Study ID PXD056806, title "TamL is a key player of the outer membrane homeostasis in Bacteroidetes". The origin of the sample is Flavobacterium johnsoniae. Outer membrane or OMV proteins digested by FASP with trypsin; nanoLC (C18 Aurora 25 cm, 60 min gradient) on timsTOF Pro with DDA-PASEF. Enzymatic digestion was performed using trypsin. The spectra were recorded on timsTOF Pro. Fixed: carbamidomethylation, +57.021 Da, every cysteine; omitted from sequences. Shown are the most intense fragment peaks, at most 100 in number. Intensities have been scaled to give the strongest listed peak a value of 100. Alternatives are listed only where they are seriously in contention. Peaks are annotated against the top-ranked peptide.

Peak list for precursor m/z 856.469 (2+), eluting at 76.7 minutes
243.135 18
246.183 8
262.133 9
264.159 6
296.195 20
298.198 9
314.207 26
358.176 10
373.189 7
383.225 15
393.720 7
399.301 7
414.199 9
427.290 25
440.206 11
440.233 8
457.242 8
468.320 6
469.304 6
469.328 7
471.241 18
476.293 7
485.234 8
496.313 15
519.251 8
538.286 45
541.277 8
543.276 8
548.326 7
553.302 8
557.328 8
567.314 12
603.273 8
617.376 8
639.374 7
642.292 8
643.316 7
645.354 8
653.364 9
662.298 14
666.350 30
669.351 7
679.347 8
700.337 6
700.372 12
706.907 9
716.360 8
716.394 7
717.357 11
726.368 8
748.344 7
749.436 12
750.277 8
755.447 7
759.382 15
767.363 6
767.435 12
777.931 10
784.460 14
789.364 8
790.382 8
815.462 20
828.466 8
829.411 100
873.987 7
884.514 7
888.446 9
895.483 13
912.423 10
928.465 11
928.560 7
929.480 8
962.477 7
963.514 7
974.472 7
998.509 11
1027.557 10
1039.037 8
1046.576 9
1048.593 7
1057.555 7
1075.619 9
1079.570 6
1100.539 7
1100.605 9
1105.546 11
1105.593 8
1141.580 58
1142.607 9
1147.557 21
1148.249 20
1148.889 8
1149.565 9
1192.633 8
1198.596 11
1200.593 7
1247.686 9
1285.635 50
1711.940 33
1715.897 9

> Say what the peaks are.
538.286 is y4, 666.350 is y5, 829.411 is y6, 928.465 is y7, 1027.557 is y8, 1141.580 is y9, 1198.596 is y10, 1285.635 is y11, 643.316 is y11²⁺, 314.207 is b3, 427.290 is b4, 784.460 is b8, 1046.576 is b10, 296.195 is b3-H2O, 496.313 is b5-H2O, 767.435 is b8-NH3

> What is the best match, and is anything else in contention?
ISLISGNVVYQYLDK (99%)

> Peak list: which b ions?
b3, b4, b8 and b10.

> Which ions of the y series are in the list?
y4, y5, y6, y7, y8, y9, y10 and y11.